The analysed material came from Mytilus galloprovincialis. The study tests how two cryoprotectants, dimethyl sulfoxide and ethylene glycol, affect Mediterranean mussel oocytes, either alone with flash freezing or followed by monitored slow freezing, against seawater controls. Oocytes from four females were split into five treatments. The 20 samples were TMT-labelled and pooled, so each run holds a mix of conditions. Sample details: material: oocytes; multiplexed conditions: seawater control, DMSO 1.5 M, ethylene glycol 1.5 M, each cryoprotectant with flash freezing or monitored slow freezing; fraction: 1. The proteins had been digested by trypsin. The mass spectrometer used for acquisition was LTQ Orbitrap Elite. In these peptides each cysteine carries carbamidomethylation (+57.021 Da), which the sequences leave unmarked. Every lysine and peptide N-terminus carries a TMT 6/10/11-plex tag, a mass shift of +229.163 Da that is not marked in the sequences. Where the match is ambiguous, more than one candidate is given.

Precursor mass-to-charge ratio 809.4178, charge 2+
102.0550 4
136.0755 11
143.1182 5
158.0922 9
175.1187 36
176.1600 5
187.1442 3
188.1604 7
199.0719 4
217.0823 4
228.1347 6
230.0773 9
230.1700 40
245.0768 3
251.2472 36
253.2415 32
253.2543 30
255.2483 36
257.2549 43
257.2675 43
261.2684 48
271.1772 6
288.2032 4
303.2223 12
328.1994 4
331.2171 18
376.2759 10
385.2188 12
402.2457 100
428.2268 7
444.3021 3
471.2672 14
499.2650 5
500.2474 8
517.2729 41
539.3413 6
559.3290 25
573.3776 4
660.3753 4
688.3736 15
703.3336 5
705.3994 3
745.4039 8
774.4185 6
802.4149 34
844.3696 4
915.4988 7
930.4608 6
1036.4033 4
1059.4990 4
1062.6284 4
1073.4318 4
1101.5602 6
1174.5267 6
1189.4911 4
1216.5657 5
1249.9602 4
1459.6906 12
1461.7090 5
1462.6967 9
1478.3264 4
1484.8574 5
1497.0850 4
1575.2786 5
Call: TLDENIADN[Deamidated]GGLR
Probability: 0.99
Competing matches: none found
PTMs: deamidation on N9 | Chemical formula: C64[13C]4H113N18[15N]O26 | Calculated monoisotopic mass: 1616.8209 Da | Error: +0.1 ppm | Share of listed intensity explained: 50% | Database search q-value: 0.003 | Protein match: Endothelin-converting enzyme 1 (MGAL_10B047999, A0A8B6EW32) | Protein's organism: Mytilus galloprovincialis | Measured neutral mass: 1616.821 Da | Stretches of unproven order: A7-D8
Fragment annotation: 175.1187 -> y1; 288.2032 -> y2; 402.2457 -> y4; 517.2729 -> y5; 703.3336 -> y7; 930.4608 -> y9; 1059.4990 -> y10; 1174.5267 -> y11; 331.2171 -> b1; 444.3021 -> b2; 559.3290 -> b3; 688.3736 -> b4; 802.4149 -> b5; 915.4988 -> b6; 1101.5602 -> b8; 158.0922 -> y1-NH3; 271.1772 -> y2-NH3; 328.1994 -> y3-NH3; 385.2188 -> y4-NH3; 500.2474 -> y5-NH3; 303.2223 -> a1; 660.3753 -> a4; 774.4185 -> a5; 217.0823 -> int DE-CO; 228.1347 -> int NI; 230.0773 -> int N[Deamidated]GG; 245.0768 -> int DE; 102.0550 -> imm. E; 230.1700 -> whole tag